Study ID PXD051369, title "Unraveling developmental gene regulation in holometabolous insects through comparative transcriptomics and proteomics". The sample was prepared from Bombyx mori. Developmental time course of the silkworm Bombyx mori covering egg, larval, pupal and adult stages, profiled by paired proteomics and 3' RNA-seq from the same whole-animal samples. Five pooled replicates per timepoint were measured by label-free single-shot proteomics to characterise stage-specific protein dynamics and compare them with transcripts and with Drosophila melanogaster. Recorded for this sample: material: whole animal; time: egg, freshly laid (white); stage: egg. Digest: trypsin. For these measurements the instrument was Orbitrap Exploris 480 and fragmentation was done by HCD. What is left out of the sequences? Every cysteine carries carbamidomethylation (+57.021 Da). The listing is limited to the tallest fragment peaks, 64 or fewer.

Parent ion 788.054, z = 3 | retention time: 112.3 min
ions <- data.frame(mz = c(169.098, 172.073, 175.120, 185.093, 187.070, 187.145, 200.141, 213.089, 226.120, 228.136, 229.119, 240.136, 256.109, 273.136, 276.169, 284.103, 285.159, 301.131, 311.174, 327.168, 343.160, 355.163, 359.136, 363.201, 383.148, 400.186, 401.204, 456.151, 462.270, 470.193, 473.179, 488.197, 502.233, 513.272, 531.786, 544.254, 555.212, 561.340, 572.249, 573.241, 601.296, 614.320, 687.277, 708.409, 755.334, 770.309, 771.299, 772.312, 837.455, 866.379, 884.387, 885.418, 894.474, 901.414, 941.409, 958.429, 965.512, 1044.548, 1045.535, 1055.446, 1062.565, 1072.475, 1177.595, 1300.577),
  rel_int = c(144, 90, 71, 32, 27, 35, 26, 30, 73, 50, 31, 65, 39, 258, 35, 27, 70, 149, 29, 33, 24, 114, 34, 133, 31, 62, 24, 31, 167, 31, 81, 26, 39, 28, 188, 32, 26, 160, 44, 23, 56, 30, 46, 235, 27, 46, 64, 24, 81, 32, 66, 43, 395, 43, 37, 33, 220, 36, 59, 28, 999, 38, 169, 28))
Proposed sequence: NWGDVDTLGNLDPAGEFVVSTR
Probability correct: 0.99
Calculated monoisotopic mass: 2361.1237 Da
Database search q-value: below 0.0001
Precursor neutral mass: 2361.140 Da
Fragment ions: {"175.12": "y1", "276.17": "y2", "363.20": "y3", "462.27": "y4", "561.34": "y5", "708.41": "y6", "837.46": "y7", "894.47": "y8", "965.51": "y9", "1062.57": "y10", "531.79": "y10(2+)", "1177.60": "y11", "301.13": "b2", "473.18": "b4", "572.25": "b5", "687.28": "b6", "901.41": "b8", "958.43": "b9", "1072.48": "b10", "1044.55": "y10-H2O", "1045.54": "y10-NH3", "284.10": "b2-NH3", "456.15": "b4-NH3", "770.31": "b7-H2O", "771.30": "b7-NH3", "884.39": "b8-NH3", "941.41": "b9-NH3", "1055.45": "b10-NH3", "273.14": "a2", "544.25": "a5", "169.10": "int. PA", "172.07": "int. GN", "185.09": "int. DP-CO", "200.14": "int. NL-CO", "213.09": "int. DP", "226.12": "int. PAG", "228.14": "int. NL", "229.12": "int. LD", "285.16": "int. LGN", "355.16": "int. PAGE", "359.14": "int. WGD", "400.19": "int. GNLD", "502.23": "int. PAGEF"}